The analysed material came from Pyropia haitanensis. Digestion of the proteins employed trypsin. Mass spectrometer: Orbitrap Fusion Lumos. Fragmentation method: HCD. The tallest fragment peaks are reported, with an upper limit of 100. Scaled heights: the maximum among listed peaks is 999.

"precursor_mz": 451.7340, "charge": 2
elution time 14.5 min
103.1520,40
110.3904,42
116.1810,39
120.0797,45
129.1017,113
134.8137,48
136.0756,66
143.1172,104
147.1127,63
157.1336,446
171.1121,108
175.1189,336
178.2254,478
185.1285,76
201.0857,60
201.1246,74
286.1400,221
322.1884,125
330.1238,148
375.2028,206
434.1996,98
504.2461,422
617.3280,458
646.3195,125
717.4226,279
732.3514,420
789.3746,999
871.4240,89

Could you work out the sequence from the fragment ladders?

Precursor m/z = 451.7340, charge = 2+, neutral mass = 901.453 Da.

The y-ion series, read from the C-terminus, with a start of 19.018 (water plus a proton):
y1 175.1189: +156.1011 = R
y3 375.2028: +200.0839 = a gap consistent with A + E
y4 504.2461: +129.0433 = E
y5 617.3280: +113.0819 = L/I
y6 732.3514: +115.0234 = D
y7 789.3746: +57.0232 = G
Delta (MH+ - last y): 113.09 = L/I

b series from the N-terminal end, starting value H+ (1.007):
b2 171.1121: +170.1048 = a gap consistent with A + V, or G + L/I
b3 286.1400: +115.0279 = D

Sequence with mass gaps: LGDLE<gap 200.0839>R. L is written for L/I.

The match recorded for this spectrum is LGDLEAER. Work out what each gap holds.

AE weighs 200.080, for the gap of 200.0839.
Peptide mass: 901.451 Da (calculated).

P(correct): 99%
Ion assignments: 143.1172 a2, 171.1121 b2, 175.1189 y1, 201.0857 int. EA, 286.1400 b3, 375.2028 y3, 504.2461 y4, 617.3280 y5, 732.3514 y6, 789.3746 y7